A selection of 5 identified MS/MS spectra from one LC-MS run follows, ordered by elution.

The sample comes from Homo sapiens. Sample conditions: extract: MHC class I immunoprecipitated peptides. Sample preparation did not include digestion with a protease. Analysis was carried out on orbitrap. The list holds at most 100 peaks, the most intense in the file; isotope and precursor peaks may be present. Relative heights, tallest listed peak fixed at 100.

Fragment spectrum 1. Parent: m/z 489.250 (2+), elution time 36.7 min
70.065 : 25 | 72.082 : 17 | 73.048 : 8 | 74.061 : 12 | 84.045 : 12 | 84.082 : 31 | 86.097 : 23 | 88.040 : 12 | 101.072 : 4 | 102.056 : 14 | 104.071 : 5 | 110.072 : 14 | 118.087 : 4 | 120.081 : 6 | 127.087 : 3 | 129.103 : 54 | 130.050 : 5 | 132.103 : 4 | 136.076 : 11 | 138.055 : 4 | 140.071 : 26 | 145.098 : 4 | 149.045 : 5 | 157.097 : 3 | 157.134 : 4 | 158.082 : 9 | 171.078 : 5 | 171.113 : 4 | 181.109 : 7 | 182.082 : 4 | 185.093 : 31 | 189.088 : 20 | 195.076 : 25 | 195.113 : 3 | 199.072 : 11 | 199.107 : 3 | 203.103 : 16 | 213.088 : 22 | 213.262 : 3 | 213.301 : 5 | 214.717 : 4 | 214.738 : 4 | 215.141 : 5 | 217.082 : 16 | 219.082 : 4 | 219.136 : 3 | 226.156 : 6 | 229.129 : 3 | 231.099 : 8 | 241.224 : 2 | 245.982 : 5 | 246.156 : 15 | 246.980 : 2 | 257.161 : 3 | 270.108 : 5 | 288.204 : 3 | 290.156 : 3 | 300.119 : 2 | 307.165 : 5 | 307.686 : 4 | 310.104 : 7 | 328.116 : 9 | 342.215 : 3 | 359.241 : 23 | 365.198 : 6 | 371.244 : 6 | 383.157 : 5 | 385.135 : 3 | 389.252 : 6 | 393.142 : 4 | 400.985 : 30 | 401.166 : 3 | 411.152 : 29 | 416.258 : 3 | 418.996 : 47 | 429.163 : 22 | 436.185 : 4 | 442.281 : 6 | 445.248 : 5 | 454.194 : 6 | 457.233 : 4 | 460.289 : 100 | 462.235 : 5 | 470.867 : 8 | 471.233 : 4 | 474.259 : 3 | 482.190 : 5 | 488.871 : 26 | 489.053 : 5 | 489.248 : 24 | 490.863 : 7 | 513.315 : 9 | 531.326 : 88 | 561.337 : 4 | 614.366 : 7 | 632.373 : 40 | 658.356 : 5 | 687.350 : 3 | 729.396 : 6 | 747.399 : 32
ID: ETDTATLRA
Conf.: almost certain, 99%
Alternatives: nothing close
Elemental formula: C39H68N12O17
Explained intensity: 48%
Bonds covered: 6 of 8
Ions assigned: 74.061 -> Imm-T, 84.045 -> Imm-E-18, 86.097 -> Imm-L/I, 88.040 -> Imm-D, 102.056 -> a1, 189.088 -> int TD-28, 199.072 -> int TD-18, 203.103 -> a2, 213.088 -> b2-18, 215.141 -> int TL, 217.082 -> int TD, 229.129 -> y2-17, 231.099 -> b2, 246.156 -> y2, 257.161 -> y5-18^2, 307.686 -> y6-18^2, 328.116 -> b3-18, 342.215 -> y3-17, 359.241 -> y3, 365.198 -> y7-18^2, 371.244 -> int TLR, 429.163 -> b4-18, 442.281 -> y4-18, 460.289 -> y4, 489.248 -> parent^2, 513.315 -> y5-18, 531.326 -> y5, 614.366 -> y6-18, 632.373 -> y6, 729.396 -> y7-18, 747.399 -> y7

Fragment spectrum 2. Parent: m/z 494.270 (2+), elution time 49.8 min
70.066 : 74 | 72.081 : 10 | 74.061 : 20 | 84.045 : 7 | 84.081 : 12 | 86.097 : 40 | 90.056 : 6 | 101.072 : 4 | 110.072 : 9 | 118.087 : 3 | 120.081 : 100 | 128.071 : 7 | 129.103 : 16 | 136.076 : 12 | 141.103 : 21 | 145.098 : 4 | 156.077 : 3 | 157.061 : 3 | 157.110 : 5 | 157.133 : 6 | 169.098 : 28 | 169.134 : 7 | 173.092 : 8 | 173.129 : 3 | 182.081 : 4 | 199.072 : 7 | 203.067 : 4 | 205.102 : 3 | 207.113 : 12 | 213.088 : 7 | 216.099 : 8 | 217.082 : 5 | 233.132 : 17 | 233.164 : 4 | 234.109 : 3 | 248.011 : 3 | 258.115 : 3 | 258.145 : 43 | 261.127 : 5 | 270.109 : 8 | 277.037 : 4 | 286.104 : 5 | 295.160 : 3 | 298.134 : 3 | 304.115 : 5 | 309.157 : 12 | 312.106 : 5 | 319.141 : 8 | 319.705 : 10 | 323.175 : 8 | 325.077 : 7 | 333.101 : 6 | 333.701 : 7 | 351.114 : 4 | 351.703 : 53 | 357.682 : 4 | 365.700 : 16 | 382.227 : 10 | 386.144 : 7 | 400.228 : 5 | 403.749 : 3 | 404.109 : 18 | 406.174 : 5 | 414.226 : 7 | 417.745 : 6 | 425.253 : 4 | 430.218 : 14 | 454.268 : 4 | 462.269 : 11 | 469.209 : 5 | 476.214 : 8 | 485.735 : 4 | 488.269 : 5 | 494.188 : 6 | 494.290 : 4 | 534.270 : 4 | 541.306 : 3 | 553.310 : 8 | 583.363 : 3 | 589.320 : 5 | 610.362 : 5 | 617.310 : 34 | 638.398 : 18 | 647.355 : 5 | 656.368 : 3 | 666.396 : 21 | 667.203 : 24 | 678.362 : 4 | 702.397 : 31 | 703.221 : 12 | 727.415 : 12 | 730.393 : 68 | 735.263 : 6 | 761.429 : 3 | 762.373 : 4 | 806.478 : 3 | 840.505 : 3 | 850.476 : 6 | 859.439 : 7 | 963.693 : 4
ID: M(+15.99)LARELPAA
Conf.: almost certain, 99%
Alternatives: nothing close
Elemental formula: C42H74N12O13S
Explained intensity: 37%
Bonds covered: 8 of 8
Ions assigned: 70.066 -> Imm-P, 84.045 -> Imm-E-18, 86.097 -> Imm-L/I, 90.056 -> y1, 233.132 -> a2, 258.145 -> y3, 261.127 -> b2, 309.157 -> b5^2, 365.700 -> b6^2, 414.226 -> b7^2, 462.269 -> parent-64^2, 488.269 -> b4, 553.310 -> b5-64, 617.310 -> b5, 656.368 -> y6, 666.396 -> b6-64, 702.397 -> a6, 727.415 -> y7, 730.393 -> b6, 840.505 -> y8

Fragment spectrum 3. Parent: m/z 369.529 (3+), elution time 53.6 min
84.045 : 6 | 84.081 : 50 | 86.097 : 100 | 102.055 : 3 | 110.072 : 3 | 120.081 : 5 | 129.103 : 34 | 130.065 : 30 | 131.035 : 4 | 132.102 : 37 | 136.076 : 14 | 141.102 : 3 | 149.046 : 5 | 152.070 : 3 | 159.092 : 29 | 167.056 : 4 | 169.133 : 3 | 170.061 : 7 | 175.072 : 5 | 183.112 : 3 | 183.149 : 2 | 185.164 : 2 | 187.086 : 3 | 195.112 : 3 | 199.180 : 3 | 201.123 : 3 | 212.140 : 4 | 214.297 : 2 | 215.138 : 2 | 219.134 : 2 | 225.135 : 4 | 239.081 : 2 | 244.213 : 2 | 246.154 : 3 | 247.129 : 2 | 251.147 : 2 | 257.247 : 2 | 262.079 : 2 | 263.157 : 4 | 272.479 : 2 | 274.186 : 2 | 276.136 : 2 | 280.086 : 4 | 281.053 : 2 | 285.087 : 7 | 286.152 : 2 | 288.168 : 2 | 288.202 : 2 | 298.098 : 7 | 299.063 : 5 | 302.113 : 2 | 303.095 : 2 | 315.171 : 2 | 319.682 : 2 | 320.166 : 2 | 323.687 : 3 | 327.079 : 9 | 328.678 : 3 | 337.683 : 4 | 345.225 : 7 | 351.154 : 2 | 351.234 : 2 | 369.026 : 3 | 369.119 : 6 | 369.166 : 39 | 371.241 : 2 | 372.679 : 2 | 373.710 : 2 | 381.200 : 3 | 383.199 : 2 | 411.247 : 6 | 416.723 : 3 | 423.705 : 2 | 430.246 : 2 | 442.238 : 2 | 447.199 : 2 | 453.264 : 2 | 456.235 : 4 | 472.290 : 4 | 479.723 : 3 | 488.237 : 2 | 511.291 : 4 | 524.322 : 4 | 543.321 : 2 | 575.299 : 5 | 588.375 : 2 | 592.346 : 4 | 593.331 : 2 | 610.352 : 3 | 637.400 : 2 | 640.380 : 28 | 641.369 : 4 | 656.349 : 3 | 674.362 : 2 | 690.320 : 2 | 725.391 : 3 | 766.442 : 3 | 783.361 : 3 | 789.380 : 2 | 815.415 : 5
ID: KM(+15.99)NGKVWDL
Conf.: almost certain, 99%
Alternatives: nothing close
Elemental formula: C49H79N13O14S
Explained intensity: 39%
Bonds covered: 6 of 8
Ions assigned: 84.081 -> Imm-K-17, 86.097 -> Imm-L/I, 132.102 -> y1, 159.092 -> Imm-W, 212.140 -> b2-64, 247.129 -> y2, 276.136 -> b2, 328.678 -> b6-18^2, 337.683 -> b6^2, 383.199 -> b4-64, 447.199 -> b4, 479.723 -> b8-17^2, 488.237 -> b8^2, 575.299 -> b5, 656.349 -> b6-18, 674.362 -> b6

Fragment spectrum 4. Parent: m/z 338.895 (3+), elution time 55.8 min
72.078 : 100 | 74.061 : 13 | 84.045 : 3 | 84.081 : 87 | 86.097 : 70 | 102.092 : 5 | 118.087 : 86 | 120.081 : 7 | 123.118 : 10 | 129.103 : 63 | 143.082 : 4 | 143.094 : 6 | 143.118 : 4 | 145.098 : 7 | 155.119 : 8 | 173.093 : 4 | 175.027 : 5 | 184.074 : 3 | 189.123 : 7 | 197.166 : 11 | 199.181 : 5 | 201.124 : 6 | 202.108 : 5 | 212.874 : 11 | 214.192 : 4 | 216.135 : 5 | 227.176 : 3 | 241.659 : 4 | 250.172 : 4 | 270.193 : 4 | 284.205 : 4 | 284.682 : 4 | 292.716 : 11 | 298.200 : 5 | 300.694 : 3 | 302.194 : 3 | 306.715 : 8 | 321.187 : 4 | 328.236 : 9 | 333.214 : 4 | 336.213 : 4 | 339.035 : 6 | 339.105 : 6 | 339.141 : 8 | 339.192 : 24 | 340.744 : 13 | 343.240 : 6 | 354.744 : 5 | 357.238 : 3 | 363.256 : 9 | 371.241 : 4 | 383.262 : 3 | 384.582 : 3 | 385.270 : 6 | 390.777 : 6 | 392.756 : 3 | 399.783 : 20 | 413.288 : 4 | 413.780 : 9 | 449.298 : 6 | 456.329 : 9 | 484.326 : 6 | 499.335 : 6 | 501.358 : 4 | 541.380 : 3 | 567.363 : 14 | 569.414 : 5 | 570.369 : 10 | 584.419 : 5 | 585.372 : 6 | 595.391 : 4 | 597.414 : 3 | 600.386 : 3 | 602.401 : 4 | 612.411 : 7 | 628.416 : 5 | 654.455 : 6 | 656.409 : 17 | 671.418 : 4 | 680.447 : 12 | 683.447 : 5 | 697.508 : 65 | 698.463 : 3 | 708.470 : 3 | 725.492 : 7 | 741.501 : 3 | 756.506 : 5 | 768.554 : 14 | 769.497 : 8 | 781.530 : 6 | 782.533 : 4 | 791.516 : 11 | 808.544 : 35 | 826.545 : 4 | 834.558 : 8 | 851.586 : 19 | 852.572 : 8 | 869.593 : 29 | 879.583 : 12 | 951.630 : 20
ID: KITRLITAV
Conf.: almost certain, 99%
Alternatives: nothing close
Elemental formula: C46H87N13O12
Explained intensity: 41%
Bonds covered: 6 of 8
Ions assigned: 74.061 -> Imm-T, 84.081 -> Imm-K-17, 86.097 -> Imm-L/I, 118.087 -> y1, 189.123 -> y2, 214.192 -> a2, 241.659 -> b4-17^2, 250.172 -> b4^2, 298.200 -> b5-17^2, 306.715 -> b5^2, 333.214 -> parent-17^3, 343.240 -> b3, 354.744 -> b6-17^2, 363.256 -> b6^2, 371.241 -> int ITR, 413.780 -> b7^2, 449.298 -> b8^2, 484.326 -> int ITRL, 499.335 -> b4, 595.391 -> b5-17, 612.411 -> b5, 697.508 -> a6, 708.470 -> b6-17, 725.492 -> b6, 808.544 -> b7-18, 826.545 -> b7, 879.583 -> b8-18

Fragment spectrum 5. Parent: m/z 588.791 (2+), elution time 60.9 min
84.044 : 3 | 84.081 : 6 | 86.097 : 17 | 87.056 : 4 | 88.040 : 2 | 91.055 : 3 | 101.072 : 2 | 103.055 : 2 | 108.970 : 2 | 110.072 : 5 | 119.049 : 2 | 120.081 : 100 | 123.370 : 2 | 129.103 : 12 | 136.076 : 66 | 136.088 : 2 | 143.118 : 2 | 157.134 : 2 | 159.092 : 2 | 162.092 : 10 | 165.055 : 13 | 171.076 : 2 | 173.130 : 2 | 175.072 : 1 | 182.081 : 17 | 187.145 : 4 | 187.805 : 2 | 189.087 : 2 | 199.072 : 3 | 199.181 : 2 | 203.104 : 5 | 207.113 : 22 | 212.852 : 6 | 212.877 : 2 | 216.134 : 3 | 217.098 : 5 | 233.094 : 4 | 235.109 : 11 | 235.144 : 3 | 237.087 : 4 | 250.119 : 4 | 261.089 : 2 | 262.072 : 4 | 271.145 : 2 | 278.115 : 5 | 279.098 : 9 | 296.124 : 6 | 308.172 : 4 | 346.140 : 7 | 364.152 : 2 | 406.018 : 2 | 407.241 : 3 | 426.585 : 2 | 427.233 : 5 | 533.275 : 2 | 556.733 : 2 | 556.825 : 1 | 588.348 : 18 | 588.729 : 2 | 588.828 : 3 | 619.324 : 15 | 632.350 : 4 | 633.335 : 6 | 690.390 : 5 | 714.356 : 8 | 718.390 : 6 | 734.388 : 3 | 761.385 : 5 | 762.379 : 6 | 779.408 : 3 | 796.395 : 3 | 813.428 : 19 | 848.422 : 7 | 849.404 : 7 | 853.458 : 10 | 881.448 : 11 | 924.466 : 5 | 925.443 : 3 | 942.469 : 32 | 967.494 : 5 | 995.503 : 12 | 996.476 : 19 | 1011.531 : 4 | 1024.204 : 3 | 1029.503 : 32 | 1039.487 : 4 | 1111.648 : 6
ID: FSEVRVYNY
Conf.: almost certain, 99%
Alternatives: nothing close
Elemental formula: C55H77N13O16
Explained intensity: 60%
Bonds covered: 8 of 8
Ions assigned: 84.044 -> Imm-E-18, 87.056 -> Imm-N, 120.081 -> Imm-F, 136.076 -> Imm-Y, 182.081 -> y1, 207.113 -> a2, 217.098 -> b2-18, 235.109 -> b2, 278.115 -> y2-18, 279.098 -> y2-17, 296.124 -> y2, 346.140 -> b3-18, 364.152 -> b3, 619.324 -> b5, 714.356 -> y5, 718.390 -> b6, 796.395 -> y6-17, 813.428 -> y6, 853.458 -> a7, 881.448 -> b7, 924.466 -> y7-18, 925.443 -> y7-17, 942.469 -> y7, 995.503 -> b8, 1029.503 -> y8